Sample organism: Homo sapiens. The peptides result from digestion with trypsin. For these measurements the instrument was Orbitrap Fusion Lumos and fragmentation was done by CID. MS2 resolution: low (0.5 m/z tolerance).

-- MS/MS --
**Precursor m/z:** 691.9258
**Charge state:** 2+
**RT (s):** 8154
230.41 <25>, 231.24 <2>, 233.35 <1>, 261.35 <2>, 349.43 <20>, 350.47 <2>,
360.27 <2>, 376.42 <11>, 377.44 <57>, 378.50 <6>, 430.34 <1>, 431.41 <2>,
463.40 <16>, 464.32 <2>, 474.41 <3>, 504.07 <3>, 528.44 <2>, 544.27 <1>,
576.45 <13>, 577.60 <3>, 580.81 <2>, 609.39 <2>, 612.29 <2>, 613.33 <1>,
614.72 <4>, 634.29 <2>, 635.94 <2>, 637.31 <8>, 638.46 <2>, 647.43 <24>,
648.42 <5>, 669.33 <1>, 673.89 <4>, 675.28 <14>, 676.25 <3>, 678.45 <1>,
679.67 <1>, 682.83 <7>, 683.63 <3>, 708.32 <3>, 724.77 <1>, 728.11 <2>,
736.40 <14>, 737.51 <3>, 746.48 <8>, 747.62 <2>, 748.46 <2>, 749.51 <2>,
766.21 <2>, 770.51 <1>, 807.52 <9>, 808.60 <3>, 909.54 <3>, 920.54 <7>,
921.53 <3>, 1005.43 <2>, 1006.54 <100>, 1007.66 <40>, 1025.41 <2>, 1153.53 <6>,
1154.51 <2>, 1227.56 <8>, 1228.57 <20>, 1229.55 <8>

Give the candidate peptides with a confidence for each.
(tmt)-FPYVALSK(tmt) (confidence 99%)

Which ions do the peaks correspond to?
376.42	y1
463.40	y2
576.45	y3
647.43	y4
746.48	y5
909.54	y6
1006.54	y7
504.07	y7^2+
377.44	b1
474.41	b2
637.31	b3
736.40	b4
807.52	b5
920.54	b6
349.43	a1
609.39	a3
682.83	precursor-H2O^2+
378.50	b1 isotope
464.32	y2 isotope
577.60	y3 isotope
638.46	b3 isotope
648.42	y4 isotope
737.51	b4 isotope
747.62	y5 isotope
808.60	b5 isotope
921.53	b6 isotope

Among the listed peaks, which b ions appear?
b1, b2, b3, b4, b5 and b6.

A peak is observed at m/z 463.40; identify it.
m/z: 463.40 | Ion: y2 | Description: the last 2 residues (SK), charge 1+

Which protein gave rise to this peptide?
Alkaline phosphatase, placental type (ALPP, P05187), residues 96 to 103; number of other genes with the same peptide: 1.